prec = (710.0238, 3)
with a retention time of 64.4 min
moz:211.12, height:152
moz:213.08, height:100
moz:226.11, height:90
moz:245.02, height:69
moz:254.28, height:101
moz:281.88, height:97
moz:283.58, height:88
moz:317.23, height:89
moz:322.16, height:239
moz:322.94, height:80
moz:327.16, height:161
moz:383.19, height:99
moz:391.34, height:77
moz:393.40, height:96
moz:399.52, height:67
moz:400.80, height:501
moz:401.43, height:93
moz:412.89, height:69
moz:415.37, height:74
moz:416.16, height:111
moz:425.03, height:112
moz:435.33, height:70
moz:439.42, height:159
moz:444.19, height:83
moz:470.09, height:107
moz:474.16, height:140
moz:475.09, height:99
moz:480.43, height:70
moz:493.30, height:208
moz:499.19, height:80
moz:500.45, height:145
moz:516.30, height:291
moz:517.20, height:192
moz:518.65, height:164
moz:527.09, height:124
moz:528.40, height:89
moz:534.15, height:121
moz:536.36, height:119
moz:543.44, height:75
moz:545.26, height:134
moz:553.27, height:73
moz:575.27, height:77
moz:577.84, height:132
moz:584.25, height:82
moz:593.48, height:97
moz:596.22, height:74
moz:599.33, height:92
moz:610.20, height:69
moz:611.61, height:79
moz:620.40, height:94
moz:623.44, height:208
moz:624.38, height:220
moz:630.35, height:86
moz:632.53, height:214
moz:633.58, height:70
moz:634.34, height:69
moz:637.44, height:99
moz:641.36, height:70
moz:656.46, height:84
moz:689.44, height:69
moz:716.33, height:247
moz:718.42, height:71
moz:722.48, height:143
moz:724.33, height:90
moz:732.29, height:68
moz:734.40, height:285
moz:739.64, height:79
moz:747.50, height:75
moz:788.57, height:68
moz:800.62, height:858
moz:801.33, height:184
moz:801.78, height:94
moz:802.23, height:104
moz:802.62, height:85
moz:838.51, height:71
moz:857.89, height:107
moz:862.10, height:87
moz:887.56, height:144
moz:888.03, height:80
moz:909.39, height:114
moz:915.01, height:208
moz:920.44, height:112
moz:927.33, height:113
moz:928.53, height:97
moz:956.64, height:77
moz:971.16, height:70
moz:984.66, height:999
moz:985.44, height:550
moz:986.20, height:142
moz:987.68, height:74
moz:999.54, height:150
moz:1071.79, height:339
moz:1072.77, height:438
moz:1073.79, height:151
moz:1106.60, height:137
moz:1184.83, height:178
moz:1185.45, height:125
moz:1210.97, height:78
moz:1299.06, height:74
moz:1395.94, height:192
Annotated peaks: 632.53 y6, 800.62 y8 +PA, 400.80 y8 2+, 887.56 y9 +S, 984.66 y10 +P, 1071.79 y11 +S, 536.36 y11 2+, 1184.83 y12 +L, 734.40 b6, 528.40 y5-NH3, 415.37 b3-H2O, 516.30 b4-H2O, 633.58 y6 iso1
Candidate peptides: {"[+42.0106]-M[+15.9949]ENTLSPLLSPSPASEVAAR": 0.99}
Formula: C90H150N24O33S | Calculated monoisotopic mass: 2127.0518 Da | Error: -1.0 ppm | Bond coverage: 7 of 19

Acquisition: The sample comes from Arabidopsis thaliana. The sample: genotype: DCS4 overexpression (Flag tag); treatment: immunoprecipitation bait DCS4 (Flag tag). Proteolysis: trypsin. The instrument was Orbitrap Fusion, and the fragmentation method was HCD. Fragments were measured at unit resolution, so match them within 0.5 m/z.